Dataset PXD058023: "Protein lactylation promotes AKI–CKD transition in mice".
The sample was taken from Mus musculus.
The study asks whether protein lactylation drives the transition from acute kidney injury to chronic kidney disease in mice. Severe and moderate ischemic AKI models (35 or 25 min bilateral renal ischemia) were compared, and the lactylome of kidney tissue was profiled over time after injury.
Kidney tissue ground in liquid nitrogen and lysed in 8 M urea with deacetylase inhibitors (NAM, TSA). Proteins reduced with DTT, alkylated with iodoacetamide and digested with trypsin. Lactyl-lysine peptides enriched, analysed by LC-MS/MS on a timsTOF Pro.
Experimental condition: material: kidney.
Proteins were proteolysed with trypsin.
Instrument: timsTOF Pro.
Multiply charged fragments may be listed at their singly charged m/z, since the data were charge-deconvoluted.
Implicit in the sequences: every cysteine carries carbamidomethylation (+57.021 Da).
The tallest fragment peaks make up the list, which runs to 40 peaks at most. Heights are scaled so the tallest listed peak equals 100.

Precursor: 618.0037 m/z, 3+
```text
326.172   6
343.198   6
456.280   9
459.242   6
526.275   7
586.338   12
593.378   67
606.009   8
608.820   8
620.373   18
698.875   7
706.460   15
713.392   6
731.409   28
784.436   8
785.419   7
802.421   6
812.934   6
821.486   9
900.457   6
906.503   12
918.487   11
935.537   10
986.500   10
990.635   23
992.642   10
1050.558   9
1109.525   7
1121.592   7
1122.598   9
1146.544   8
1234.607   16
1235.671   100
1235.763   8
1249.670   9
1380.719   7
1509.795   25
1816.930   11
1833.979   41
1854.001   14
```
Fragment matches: 593.378 y5; 706.460 y6; 821.486 y7; 935.537 y8; 1050.558 y9; 1121.592 y10; 1249.670 y11; 698.875 y12++; 1509.795 y13; 343.198 b2; 456.280 b3; 731.409 b5; 459.242 b7++; 1146.544 b9; 326.172 b2-NH3; 713.392 b5-H2O; 784.436 b6-H2O; 785.419 b6-NH3; 900.457 b7-NH3
Hits: {"QK(hib)LFQADNDLPVHLK": "tentative, 60%", "something unlisted": "tentative, 40%"}
Measured neutral mass: 1850.989 Da